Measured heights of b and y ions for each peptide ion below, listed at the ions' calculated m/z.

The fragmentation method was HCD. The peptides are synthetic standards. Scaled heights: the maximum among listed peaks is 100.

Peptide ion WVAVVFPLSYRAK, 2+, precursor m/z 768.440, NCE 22
147.113 2 y(1)
218.150 2 y(2)
286.155 51 b(2)
357.192 62 b(3)
374.251 4 y(3)
456.261 72 b(4)
491.279 4 y(8)++
537.314 5 y(4)
540.814 2 y(9)++
555.329 50 b(5)
590.348 13 y(10)++
624.346 7 y(5)
625.866 77 y(11)++
659.869 1 b(11)++
675.401 11 y(12)++
695.388 2 b(12)++
702.397 31 b(6)
737.430 4 y(6)
799.450 1 b(7)
834.483 100 y(7)
912.534 2 b(8)
981.552 93 y(8)
1080.620 67 y(9)
1179.688 16 y(10)
1250.726 38 y(11)
1318.731 2 b(11)
1389.768 1 b(12)

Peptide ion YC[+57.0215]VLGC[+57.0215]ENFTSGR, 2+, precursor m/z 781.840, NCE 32
175.119 5 y(1)
232.140 3 y(2)
319.172 6 y(3)
324.101 70 b(2)
420.220 8 y(4)
423.170 29 b(3)
567.289 5 y(5)
681.331 11 y(6)
810.374 9 y(7)
970.405 17 y(8)
1027.426 100 y(9)
1140.510 72 y(10)
1239.579 39 y(11)
1399.609 2 y(12)

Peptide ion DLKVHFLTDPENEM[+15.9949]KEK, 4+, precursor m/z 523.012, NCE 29
147.113 11 y(1)
229.118 6 b(2)
276.155 5 y(2)
297.174 11 b(5)++
340.668 2 y(5)++
357.213 3 b(3)
370.708 14 b(6)++
397.689 12 y(6)++
404.250 4 y(3)
427.250 11 b(7)++
456.282 3 b(4)
477.774 13 b(8)++
499.569 3 y(12)+++
510.737 100 y(8)++
535.287 90 b(9)++
545.256 3 y(13)+++
551.286 8 y(4)
568.250 7 y(9)++
578.279 6 y(14)+++
583.814 10 b(10)++
593.341 23 b(5)
618.774 24 y(10)++
620.977 16 y(15)+++
648.335 13 b(11)++
658.672 6 y(16)+++
675.316 16 y(11)++
680.328 6 y(5)
705.357 3 b(12)++
740.409 5 b(6)
748.851 5 y(12)++
769.878 1 b(13)++
794.371 10 y(6)
817.380 2 y(13)++
853.493 1 b(7)
923.414 1 y(7)
954.541 2 b(8)
1020.467 3 y(8)
1069.568 3 b(9)

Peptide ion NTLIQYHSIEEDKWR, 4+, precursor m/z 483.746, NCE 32
175.119 26 y(1)
216.098 34 b(2)
245.126 4 y(5)+++
245.150 13 y(3)++
302.664 32 y(4)++
329.182 6 b(3)
361.198 53 y(2)
367.185 8 y(5)++
400.532 15 y(9)+++
431.706 7 y(6)++
454.886 15 y(10)+++
479.243 15 b(8)++
488.248 11 y(7)++
489.293 38 y(3)
497.572 19 y(11)+++
531.764 51 y(8)++
535.267 91 y(12)+++
572.962 12 y(13)+++
600.294 100 y(9)++
604.320 29 y(4)
681.826 99 y(10)++
733.363 28 y(5)
745.855 84 y(11)++
802.397 46 y(12)++
862.405 46 y(6)
975.489 19 y(7)
1062.521 55 y(8)
1199.605 13 b(10)
1362.644 4 y(10)

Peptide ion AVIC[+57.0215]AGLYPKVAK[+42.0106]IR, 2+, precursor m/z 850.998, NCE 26
171.113 10 b(2)
175.119 9 y(1)
284.197 11 b(3)
444.228 4 b(4)
515.265 5 b(5)
529.346 9 y(4)
572.286 17 b(6)
593.869 10 y(10)++
629.388 12 y(11)++
685.370 13 b(7)
709.403 45 y(12)++
765.945 70 y(13)++
815.479 9 y(14)++
848.433 15 b(8)
853.562 100 y(7)
1016.625 56 y(8)
1129.709 13 y(9)
1186.731 48 y(10)
1257.768 27 y(11)
1417.798 24 y(12)
1530.882 3 y(13)

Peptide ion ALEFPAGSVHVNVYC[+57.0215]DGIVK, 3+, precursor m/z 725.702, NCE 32
147.113 16 y(1)
185.128 100 b(2)
246.181 21 y(2)
314.171 55 b(3)
359.265 2 y(3)
416.287 20 y(4)
461.239 5 b(4)
531.314 3 y(5)
652.327 12 y(11)++
691.344 9 y(6)
701.861 2 y(12)++
745.377 3 y(13)++
773.888 13 y(14)++
809.406 17 y(15)++
854.408 13 y(7)
857.933 94 y(16)++
931.467 19 y(17)++
953.476 6 y(8)
995.988 9 y(18)++
1009.510 1 b(10)
1067.519 25 y(9)
1166.587 15 y(10)
1303.646 17 y(11)
1402.715 3 y(12)
1546.768 2 y(14)
1617.805 2 y(15)

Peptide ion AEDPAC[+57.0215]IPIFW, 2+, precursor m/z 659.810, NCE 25
201.087 8 b(2)
205.097 76 y(1)
316.114 10 b(3)
352.166 95 y(2)
484.204 9 b(5)
562.302 76 y(4)
644.234 25 b(6)
675.386 23 y(5)
757.319 100 b(7)
854.371 12 b(8)
967.455 47 b(9)
1003.507 4 y(8)
1114.524 27 b(10)

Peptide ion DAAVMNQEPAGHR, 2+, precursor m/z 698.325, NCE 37
175.119 18 y(1)
187.071 70 b(2)
258.108 100 b(3)
312.178 4 y(2)
357.177 17 b(4)
369.199 7 y(3)
440.236 3 y(4)
454.720 2 y(8)++
488.217 1 b(5)
537.289 76 y(5)
602.260 2 b(6)
666.332 18 y(6)
794.390 18 y(7)
908.433 40 y(8)
1039.474 56 y(9)
1138.542 11 y(10)
1209.579 2 y(11)

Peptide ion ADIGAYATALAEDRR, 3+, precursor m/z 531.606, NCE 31
175.119 4 y(1)
187.071 7 b(2)
300.155 1 b(3)
331.220 12 y(2)
357.177 2 b(4)
466.251 3 y(8)++
501.770 9 y(9)++
583.302 21 y(10)++
618.820 18 y(11)++
647.331 100 y(12)++
703.873 22 y(13)++
761.386 7 y(14)++

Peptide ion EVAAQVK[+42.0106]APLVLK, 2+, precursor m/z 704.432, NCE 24
147.113 9 y(1)
229.118 17 b(2)
260.197 21 y(2)
300.155 20 b(3)
359.265 7 y(3)
371.193 13 b(4)
405.776 1 y(7)++
455.310 5 y(8)++
499.251 17 b(5)
519.340 23 y(9)++
554.858 23 y(10)++
569.402 41 y(5)
590.377 21 y(11)++
598.320 17 b(6)
640.439 53 y(6)
768.425 11 b(7)
810.545 100 y(7)
839.462 12 b(8)
909.613 77 y(8)
1037.672 45 y(9)
1049.599 3 b(10)
1108.709 25 y(10)
1148.667 6 b(11)
1179.746 21 y(11)
1261.751 2 b(12)

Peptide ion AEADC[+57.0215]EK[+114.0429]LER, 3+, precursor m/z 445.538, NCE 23
175.119 5 y(1)
201.087 27 b(2)
272.124 2 b(3)
304.162 8 y(2)
330.195 3 y(4)++
387.151 1 b(4)
417.246 12 y(3)
459.685 1 b(7)++
474.732 16 y(6)++
532.245 13 y(7)++
567.764 100 y(8)++
632.285 14 y(9)++
659.383 6 y(4)
676.224 1 b(6)
788.426 4 y(5)
948.457 2 y(6)

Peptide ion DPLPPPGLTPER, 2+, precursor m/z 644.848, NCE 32
175.119 5 y(1)
213.087 15 b(2)
326.171 11 b(3)
385.214 16 y(7)++
401.214 1 y(3)
423.224 5 b(4)
433.740 54 y(8)++
482.267 100 y(9)++
502.262 1 y(4)
538.809 2 y(10)++
672.367 3 y(6)
769.420 25 y(7)
866.473 33 y(8)
963.526 66 y(9)
1076.610 3 y(10)

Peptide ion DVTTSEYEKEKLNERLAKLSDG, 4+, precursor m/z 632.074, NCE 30
191.066 2 y(2)
215.103 26 b(2)
278.098 4 y(3)
316.150 5 b(3)
391.182 1 y(4)
608.338 1 y(11)++
631.674 5 y(16)+++
672.386 2 y(12)++
674.688 5 y(17)+++
703.699 27 y(18)+++
712.371 2 b(18)+++
736.907 4 y(13)++
737.381 35 y(19)+++
771.064 100 y(20)+++
800.954 4 y(14)++
865.476 2 y(15)++
947.007 4 y(16)++
1011.529 1 y(17)++
1055.045 5 y(18)++

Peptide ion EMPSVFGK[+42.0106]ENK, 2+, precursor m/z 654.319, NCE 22
261.090 6 b(2)
261.156 1 y(2)
524.277 100 y(9)++
589.797 2 y(10)++
617.325 8 y(5)
691.312 1 b(6)
764.394 16 y(6)
863.462 2 y(7)
950.494 3 y(8)
1047.547 18 y(9)